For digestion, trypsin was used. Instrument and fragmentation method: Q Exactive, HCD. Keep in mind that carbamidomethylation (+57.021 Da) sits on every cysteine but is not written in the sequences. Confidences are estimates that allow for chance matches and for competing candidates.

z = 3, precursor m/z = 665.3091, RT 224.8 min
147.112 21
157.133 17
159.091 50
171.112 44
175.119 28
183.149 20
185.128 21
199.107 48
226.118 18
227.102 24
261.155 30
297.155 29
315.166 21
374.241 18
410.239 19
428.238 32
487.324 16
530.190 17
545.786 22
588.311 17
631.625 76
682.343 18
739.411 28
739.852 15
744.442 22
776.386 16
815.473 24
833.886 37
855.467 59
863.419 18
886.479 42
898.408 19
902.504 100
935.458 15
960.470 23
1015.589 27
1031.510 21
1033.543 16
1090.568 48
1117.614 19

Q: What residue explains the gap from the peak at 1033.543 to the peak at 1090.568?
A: The residue mass of glycine (G) is 57.021, which matches the gap of 57.025.

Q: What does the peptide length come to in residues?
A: It has 17 residues.

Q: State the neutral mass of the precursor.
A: First m/z − 1.00728, then × 3: 1992.905 Da.

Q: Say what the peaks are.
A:
- y1, 147.112
- y2, 261.155
- y3, 374.241
- y4, 487.324
- y6, 739.411
- y7, 886.479
- y8, 1033.543
- y9, 1090.568
- y9++, 545.786
- y11++, 682.343
- y12++, 739.852
- y14++, 833.886
- y15++, 898.408
- y16+++, 631.625
- b2, 199.107
- a2, 171.112
- int PE, 227.102
- int PEGMD, 530.190
- imm W, 159.091

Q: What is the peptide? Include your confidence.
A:
1. TPEGMDSWGFFDHLLNK (prob. 99%)